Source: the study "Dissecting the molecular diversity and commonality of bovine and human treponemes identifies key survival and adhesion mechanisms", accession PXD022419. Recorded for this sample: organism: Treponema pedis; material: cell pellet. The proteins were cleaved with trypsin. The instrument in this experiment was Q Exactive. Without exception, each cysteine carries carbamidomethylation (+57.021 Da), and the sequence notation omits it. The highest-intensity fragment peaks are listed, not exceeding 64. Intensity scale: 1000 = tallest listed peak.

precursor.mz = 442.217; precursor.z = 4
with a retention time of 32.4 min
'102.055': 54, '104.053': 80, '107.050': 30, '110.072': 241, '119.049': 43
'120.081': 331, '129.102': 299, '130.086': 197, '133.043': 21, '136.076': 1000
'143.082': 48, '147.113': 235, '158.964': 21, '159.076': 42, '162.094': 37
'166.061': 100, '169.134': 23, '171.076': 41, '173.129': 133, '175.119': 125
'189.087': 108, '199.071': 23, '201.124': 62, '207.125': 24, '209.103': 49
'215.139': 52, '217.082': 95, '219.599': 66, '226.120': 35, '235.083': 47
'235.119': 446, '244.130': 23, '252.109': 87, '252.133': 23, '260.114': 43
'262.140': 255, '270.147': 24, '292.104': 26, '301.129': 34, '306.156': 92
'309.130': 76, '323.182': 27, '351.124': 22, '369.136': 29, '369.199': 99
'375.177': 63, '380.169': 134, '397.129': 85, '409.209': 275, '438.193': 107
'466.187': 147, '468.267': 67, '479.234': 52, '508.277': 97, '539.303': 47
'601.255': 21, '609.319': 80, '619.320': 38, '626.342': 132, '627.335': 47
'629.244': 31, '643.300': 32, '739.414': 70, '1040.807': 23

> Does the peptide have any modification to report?
Modifications to report: none.

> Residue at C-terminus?
It is arginine (R).

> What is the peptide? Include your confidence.
NHGAVNSMSEISAVGHR
Probability correct: 0.99
Runners-up: none

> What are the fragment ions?
imm. E (102.055) | imm. M (104.053) | imm. H (110.072) | y1 (175.119) | y4-NH3++ (226.120) | b2-NH3 (235.083) | b2 (252.109) | b3-NH3 (292.104) | b3 (309.130) | y3 (369.199) | b4 (380.169) | y4 (468.267) | b5 (479.234) | y5 (539.303) | y6-NH3 (609.319) | y6 (626.342) | y7 (739.414)